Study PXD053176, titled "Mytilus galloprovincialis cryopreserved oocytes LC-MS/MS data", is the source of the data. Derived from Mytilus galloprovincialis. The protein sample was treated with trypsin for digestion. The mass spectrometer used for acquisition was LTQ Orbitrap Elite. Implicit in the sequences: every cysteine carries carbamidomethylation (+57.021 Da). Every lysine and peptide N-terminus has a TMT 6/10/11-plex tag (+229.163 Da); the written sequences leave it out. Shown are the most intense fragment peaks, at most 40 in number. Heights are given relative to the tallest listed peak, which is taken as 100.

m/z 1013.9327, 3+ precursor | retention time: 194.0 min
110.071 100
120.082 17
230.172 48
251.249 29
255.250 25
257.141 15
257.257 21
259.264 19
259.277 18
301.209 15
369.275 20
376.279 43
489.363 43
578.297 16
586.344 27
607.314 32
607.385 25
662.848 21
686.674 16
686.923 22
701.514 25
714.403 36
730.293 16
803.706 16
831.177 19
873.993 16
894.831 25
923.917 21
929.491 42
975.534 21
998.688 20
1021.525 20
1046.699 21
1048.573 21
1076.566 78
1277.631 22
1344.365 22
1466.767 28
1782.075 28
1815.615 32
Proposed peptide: AIGDQNTFHYILTAIGPPTVLVIK 90%
PTMs: only the fixed ones | Molecular formula: C137[13C]8H233N31[15N]2O37 | Calculated mass: 3038.7574 Da | Share of listed intensity explained: 52% | Cleavages seen: 10 of 23 | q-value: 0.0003
Assigned peaks:
mz,ion
376.28,y1
489.36,y2
701.51,y4
998.69,y7
301.21,b1
586.34,b4
714.40,b5
929.49,b7
1076.57,b8
607.31,b9++
1048.57,a8
607.39,int. PPTVLV
110.07,imm(H)
120.08,imm(F)
230.17,whole tag